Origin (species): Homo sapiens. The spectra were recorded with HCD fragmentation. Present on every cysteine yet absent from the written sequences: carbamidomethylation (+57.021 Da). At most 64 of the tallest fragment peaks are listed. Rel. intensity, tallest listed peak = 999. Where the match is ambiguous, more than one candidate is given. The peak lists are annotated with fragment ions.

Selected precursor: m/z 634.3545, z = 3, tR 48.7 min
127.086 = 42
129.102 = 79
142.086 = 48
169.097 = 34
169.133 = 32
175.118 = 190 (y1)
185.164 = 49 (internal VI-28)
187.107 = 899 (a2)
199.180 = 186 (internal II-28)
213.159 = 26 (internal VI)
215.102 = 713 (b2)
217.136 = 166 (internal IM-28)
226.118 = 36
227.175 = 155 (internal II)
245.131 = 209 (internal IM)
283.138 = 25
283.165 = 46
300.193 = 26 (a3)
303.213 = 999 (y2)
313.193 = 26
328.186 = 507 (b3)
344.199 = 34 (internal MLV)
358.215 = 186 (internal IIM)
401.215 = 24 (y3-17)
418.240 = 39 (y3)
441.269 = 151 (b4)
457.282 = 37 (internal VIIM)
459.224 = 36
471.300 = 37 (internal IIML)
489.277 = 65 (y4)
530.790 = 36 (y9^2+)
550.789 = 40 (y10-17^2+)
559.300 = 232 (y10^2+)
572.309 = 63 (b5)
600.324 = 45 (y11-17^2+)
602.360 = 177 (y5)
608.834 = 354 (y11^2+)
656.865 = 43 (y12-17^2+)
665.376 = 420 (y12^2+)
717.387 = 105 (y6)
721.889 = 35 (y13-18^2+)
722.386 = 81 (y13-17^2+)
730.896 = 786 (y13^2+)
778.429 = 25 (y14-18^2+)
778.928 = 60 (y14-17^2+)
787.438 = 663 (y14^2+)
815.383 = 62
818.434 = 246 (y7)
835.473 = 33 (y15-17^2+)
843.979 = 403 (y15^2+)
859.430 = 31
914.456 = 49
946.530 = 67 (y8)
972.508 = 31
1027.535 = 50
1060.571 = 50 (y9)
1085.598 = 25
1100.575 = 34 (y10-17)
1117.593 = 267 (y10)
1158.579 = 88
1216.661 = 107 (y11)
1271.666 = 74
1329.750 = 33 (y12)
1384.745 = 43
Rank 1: DVIIMLVGNKTDLADKR
Estimated probability: 99%
Modified residues: none | Chemical formula: C82H145N23O26S | Precursor mass error: -1.8 ppm | Explained intensity: 91% | Residues whose order the peaks leave open: D1-V2